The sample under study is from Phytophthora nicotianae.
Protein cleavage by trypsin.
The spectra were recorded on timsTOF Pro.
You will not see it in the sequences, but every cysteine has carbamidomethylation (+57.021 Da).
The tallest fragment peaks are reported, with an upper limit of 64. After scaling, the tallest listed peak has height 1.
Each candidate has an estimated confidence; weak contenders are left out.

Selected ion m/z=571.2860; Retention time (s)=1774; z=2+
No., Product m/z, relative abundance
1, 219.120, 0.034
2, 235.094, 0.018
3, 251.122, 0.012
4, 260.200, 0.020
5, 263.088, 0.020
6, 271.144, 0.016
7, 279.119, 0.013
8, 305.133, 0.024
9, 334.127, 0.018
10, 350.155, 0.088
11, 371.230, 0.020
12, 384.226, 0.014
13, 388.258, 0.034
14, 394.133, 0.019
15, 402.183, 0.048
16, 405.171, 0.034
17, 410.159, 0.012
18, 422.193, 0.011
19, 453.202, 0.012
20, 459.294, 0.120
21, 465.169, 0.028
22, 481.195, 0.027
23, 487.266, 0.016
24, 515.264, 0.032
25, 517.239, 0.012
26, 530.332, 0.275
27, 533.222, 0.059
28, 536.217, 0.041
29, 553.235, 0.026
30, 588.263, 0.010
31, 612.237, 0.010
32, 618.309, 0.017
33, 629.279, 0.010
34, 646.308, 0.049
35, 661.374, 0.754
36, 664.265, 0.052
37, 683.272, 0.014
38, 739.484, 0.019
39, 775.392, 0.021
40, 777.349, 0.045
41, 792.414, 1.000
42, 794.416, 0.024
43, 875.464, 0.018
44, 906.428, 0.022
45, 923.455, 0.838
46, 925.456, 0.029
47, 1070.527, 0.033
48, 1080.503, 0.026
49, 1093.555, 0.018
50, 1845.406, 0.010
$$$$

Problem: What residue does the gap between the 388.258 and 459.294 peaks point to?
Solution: The residue mass of alanine (A) is 71.037, which matches the gap of 71.036.

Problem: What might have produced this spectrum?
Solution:
* AFMMMAAQIK | 0.99

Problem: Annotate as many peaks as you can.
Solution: internal MM-CO (235.09); internal FM-CO (251.12); y2 (260.20); internal MM (263.09); internal FM (279.12); internal MMA (334.13); b3 (350.16); y3-NH3 (371.23); internal AAQI (384.23); y3 (388.26); internal MMM (394.13); internal MAAQ (402.18); internal FMM (410.16); a4 (453.20); y4 (459.29); internal MMMA (465.17); b4 (481.20); y5 (530.33); b5 (612.24); y6 (661.37); b6 (683.27); y7-NH3 (775.39); y7 (792.41); y8-NH3 (906.43); y8 (923.46); y9 (1070.53)

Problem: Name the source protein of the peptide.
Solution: Ras GTP-binding protein YPT1 (AM587_10017459, W2MVW7), residues 161 to 170 (other genes whose proteins hold it: 1).

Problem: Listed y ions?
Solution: y2, y3, y4, y5, y6, y7, y8 and y9.